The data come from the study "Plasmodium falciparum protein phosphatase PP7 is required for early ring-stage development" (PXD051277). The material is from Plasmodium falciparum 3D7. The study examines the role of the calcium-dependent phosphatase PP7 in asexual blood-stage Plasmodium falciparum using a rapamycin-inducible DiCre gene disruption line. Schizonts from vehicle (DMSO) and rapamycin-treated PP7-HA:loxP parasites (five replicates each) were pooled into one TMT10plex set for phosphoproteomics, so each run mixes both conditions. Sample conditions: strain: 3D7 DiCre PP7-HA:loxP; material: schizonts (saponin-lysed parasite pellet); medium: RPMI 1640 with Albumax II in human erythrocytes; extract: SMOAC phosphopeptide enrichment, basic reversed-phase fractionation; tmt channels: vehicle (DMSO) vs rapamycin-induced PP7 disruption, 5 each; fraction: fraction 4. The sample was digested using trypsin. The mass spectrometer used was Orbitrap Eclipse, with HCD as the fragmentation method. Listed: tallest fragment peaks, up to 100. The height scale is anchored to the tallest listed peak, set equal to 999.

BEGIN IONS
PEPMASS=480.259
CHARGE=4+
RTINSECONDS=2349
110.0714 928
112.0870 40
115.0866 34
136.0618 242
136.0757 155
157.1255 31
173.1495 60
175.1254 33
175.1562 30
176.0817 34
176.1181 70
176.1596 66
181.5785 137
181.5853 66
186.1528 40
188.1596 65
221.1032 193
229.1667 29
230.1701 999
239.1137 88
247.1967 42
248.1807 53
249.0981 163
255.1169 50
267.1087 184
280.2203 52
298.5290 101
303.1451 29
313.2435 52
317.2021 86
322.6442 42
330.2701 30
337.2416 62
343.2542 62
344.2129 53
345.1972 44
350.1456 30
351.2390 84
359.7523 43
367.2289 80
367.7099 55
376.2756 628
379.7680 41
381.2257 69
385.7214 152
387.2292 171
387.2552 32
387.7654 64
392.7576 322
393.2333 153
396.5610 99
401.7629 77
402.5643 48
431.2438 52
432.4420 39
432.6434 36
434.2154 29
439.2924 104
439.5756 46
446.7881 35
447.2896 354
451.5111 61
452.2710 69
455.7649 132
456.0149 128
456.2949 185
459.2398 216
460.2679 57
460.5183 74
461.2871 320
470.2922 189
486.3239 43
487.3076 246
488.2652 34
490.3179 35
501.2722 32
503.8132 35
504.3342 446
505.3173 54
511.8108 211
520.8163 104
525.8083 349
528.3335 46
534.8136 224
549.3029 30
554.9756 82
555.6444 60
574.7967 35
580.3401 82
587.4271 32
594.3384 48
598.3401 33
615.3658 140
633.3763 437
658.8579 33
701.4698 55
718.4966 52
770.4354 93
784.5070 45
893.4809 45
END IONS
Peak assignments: 376.28 is y1 +K[TMT6plex], 504.33 is y2 +Q, 633.38 is y3 +E, 770.44 is y4 +H, 385.72 is y4^2, 587.43 is b1 +[TMT6plex]-K[TMT6plex], 701.47 is b2 +N, 351.24 is b2^2, 574.80 is b5^2 +T[Phospho]HE, 486.32 is y2-H2O, 487.31 is y2-NH3, 615.37 is y3-H2O, 784.51 is b3-H3PO4, 392.76 is b3-H3PO4^2, 461.29 is b4-H3PO4^2, 501.27 is b4-H2O^2, 525.81 is b5-H3PO4^2, 594.34 is b6-H3PO4^2, 658.86 is b7-H3PO4^2, 455.76 is prec-H3PO4^4, 110.07 is immonium H, 230.17 is cleaved tag, 456.01 is prec-H3PO4^4+i
Assignment: [TMT6plex]-K[TMT6plex]NT[Phospho]HEHEQK[TMT6plex] (0.99)
Molecular formula: C71[13C]12H136N20[15N]3O26P; Bonds covered: 6 of 8; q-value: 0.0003; From protein: NTF2 domain-containing protein (PF3D7_1423700, Q8ILL5); Protein positions: 1225-1233; Observed mass: 1917.007 Da